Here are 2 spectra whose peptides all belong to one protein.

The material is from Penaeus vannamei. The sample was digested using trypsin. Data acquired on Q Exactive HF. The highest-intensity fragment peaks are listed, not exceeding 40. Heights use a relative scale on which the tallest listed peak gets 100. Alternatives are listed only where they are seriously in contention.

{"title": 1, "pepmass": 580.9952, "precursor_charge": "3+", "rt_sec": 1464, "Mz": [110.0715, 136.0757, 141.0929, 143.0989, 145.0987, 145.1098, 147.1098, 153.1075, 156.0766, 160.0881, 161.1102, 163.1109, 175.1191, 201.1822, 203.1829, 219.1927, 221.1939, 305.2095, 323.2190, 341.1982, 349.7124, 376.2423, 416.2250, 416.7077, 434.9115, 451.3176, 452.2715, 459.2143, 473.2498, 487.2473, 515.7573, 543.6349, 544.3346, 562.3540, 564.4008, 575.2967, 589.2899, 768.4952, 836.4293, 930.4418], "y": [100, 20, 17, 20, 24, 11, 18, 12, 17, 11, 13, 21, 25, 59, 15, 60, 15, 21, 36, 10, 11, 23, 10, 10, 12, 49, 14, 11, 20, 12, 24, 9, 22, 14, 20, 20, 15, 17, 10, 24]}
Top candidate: [+304.2054]-ITDSDHGFIK[+304.2054] 98%
Assigned peaks: H immonium (110.07), y(1) (451.32), b(7)^2 (515.76), tag ion (305.21), y(2) (564.40), y(4) (768.50), b(8)^2 (589.29), b(6)^2 (487.25), b(5) (836.43)

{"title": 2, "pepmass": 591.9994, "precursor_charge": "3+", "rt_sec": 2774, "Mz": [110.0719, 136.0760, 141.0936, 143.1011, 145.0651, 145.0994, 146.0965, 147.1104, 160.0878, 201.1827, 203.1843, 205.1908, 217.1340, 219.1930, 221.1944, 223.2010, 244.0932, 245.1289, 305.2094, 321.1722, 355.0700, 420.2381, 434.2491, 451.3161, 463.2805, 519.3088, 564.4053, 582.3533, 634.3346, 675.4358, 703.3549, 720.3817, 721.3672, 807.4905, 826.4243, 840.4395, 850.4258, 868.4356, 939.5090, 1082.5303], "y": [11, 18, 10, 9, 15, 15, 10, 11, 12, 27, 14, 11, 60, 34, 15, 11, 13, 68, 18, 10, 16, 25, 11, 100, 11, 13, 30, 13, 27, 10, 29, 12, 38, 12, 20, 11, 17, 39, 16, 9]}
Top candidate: [+304.2054]-DVDSFVDQLK[+304.2054] 99%
Assigned peaks: y(1) (451.32), b(5) (868.44), b(4) (721.37), y(2) (564.41), b(4)-H2O (703.35), b(3) (634.33), b(1) (420.24), b(5)-H2O (850.43), DQ internal (244.09), b(2) (519.31), y(4) (807.49), a(5) (840.44), y(3)-NH3 (675.44), b(7) (1082.53)

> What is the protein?
Coatomer subunit delta (C7M84_024141, A0A423U1U4).

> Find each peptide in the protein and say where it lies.
DVDSFVDQLK (242-251), ITDSDHGFIK (311-320).

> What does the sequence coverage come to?
Residue count: 20 covered of 518 total (4%).